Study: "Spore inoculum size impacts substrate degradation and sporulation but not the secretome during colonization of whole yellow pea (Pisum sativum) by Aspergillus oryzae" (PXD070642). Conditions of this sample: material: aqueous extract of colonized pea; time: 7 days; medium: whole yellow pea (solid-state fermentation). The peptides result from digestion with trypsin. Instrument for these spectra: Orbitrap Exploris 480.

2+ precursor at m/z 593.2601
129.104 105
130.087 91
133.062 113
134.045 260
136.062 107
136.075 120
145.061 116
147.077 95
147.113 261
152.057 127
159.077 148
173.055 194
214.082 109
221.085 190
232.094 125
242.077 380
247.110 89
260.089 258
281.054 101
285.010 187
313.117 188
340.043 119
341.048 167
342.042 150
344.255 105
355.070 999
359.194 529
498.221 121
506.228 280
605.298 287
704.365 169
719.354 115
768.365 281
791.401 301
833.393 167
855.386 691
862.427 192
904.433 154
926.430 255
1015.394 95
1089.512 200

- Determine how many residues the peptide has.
  Residue count: 11.

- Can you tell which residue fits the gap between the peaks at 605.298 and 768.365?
  Between the peaks lies a gap of 163.067, matching tyrosine (Y), for which the residue mass is 163.063.

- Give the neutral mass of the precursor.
  Multiplying (m/z − 1.00728) by 2 gives a neutral mass of 1184.506 Da.

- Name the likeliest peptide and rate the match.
  DGSASYVM(ox)PDK
How sure: confident
Other contenders: none found

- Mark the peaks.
  129.10 (y1-H2O), 130.09 (y1-NH3), 136.08 (Y immonium), 145.06 (a2), 147.11 (y1), 159.08 (int. SA), 173.06 (b2), 232.09 (a3), 242.08 (b3-H2O), 247.11 (int. VM(ox)), 260.09 (b3), 313.12 (b4-H2O), 359.19 (y3), 498.22 (y9-H2O++), 506.23 (y4), 605.30 (y5), 704.37 (y6-CH4SO), 768.37 (y6), 791.40 (y7-CH4SO), 855.39 (y7), 862.43 (y8-CH4SO), 926.43 (y8)

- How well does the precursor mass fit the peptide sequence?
  From the calculated m/z, 593.2583, an error of +3.1 ppm follows.

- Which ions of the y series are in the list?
  y1, y3, y4, y5, y6, y7 and y8.

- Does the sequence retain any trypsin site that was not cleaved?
  It has none.